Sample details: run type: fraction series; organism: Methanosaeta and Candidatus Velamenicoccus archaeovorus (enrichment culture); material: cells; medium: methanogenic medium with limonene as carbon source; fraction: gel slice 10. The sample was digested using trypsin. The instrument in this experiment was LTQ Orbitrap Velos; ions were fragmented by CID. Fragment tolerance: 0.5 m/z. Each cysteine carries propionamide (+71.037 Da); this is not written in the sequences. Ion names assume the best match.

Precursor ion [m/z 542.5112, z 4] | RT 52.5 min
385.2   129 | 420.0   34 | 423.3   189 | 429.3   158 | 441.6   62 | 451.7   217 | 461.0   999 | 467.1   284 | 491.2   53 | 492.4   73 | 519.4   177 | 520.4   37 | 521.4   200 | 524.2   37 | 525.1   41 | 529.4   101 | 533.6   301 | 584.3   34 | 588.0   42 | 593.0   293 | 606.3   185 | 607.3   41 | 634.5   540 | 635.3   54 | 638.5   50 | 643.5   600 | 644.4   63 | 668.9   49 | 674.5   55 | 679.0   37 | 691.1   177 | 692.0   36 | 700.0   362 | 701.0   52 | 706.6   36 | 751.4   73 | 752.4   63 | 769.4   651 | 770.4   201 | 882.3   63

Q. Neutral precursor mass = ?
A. In daltons, 2166.016, from (m/z − 1.00728) × 4.

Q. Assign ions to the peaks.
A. y6 at 769.4, b12(2+) at 643.5, b12-H2O(2+) at 634.5, b13(2+) at 700.0, b11(2+) at 593.0, b13(3+) at 467.1, y6+i at 770.4, b14(3+) at 521.4, y5 at 606.3, b13-H2O(2+) at 691.1, b10(2+) at 519.4, b12(3+) at 429.3, y6(2+) at 385.2, y6-H2O at 751.4, y7 at 882.3, y4 at 491.2, y5+i at 607.3

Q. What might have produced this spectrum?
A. VHGHFGSAPFFTIYDTENK
Confidence: almost certain, 99%

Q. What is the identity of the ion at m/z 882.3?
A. It is y7 at m/z 882.3: the last 7 residues (IYDTENK), charge 1+.

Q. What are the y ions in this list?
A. y4, y5, y6 and y7.

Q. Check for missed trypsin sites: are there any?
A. There are none.